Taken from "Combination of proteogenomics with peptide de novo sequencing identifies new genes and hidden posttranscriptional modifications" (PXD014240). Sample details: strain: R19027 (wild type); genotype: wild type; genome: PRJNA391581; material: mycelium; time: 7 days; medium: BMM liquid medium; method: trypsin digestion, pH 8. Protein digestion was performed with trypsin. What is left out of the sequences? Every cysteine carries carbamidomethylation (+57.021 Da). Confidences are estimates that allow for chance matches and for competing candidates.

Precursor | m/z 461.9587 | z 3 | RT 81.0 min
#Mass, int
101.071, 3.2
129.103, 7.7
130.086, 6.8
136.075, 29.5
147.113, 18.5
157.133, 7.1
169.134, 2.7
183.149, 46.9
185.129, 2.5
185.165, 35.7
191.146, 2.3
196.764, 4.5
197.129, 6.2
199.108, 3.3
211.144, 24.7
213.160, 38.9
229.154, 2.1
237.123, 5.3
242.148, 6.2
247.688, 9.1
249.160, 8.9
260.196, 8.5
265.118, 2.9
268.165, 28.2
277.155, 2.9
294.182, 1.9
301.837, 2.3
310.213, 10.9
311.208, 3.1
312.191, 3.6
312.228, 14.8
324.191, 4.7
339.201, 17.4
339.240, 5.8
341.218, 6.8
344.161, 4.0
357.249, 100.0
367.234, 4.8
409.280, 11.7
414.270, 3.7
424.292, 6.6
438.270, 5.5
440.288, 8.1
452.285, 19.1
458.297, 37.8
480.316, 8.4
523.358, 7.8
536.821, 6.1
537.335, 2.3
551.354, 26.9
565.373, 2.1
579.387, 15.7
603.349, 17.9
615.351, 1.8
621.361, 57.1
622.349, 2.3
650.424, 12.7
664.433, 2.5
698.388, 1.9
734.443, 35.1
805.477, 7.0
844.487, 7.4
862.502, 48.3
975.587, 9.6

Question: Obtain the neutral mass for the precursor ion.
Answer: Computed: 1382.854 Da. Method: (m/z − 1.00728) × 3.

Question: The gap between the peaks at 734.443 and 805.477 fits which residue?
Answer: The distance between the peaks is 71.034, which fits the residue mass of alanine (A), 71.037.

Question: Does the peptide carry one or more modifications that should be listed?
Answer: No modifications to list.

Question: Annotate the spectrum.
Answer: y1-H2O (129.103); y1-NH3 (130.086); immonium Y (136.075); y1 (147.113); AL-CO internal (157.133); VP-CO internal (169.134); PI-CO internal (183.149); AL internal (185.129); a2 (185.165); VP internal (197.129); TP internal (199.108); PI internal (211.144); b2 (213.160); YT-CO internal (237.123); IGA internal (242.148); LY-CO internal (249.160); y2 (260.196); YT internal (265.118); PIG internal (268.165); LY internal (277.155); TPL-H2O internal (294.182); VPI internal (310.213); TPL internal (312.191); b3 (312.228); PIGA internal (339.201); y3-H2O (339.240); y3 (357.249); VPIG internal (367.234); b4 (409.280); y4-H2O (440.288); PIGAL internal (452.285); y4 (458.297); y10++ (536.821); b6 (579.387); y5-H2O (603.349); PIGALY internal (615.351); y5 (621.361); b7 (650.424); y6 (734.443); y7 (805.477); y8-H2O (844.487); y8 (862.502); y9 (975.587)

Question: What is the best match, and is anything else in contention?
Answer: LVVPIGALYTPLK - confident, 99%

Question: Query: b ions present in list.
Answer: b2, b3, b4, b6 and b7.